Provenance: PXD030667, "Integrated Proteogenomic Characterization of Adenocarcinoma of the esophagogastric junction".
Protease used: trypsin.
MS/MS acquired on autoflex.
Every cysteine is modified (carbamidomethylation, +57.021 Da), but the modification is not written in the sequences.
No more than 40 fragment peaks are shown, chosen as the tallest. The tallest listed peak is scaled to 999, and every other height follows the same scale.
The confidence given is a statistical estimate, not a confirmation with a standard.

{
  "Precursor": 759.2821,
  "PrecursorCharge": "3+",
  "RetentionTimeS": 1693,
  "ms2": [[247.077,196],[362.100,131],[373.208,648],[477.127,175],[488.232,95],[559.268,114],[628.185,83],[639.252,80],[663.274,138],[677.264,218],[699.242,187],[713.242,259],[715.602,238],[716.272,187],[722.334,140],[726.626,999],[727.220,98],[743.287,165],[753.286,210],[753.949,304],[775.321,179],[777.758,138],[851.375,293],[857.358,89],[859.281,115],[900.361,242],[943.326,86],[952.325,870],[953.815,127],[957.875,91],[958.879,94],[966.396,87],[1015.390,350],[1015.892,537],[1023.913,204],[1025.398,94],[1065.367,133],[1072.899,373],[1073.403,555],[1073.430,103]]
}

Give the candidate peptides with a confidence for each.
MDDDSYSHHS[Phospho]GLEYADPEK
Assignment confidence: 90%
Other candidates: MDDDSYS[Phospho]HHSGLEYADPEK, probability 10%
Localization is not certain.

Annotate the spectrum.
b2: 247.077
b3: 362.100
y3: 373.208
b4: 477.127
y4: 488.232
y5: 559.268
b10^2+: 628.185
y11^2+: 663.274
y17^3+: 677.264
b12^2+: 713.242
y18^3+: 715.602
y6: 722.334
p-H3PO4^3+: 726.626
b6: 727.220
p-H2O^3+: 753.286
y13^2+: 775.321
b13^2+: 777.758
y7: 851.375
b14^2+: 859.281
y15^2+: 900.361
b16-H2O^2+: 943.326
b16^2+: 952.325
y16^2+: 957.875
y17-H3PO4^2+: 966.396
y17^2+: 1015.390
y17^2+ isotope: 1015.892
y18-H3PO4^2+: 1023.913
b18^2+: 1065.367
y18^2+: 1072.899
y18^2+ isotope: 1073.403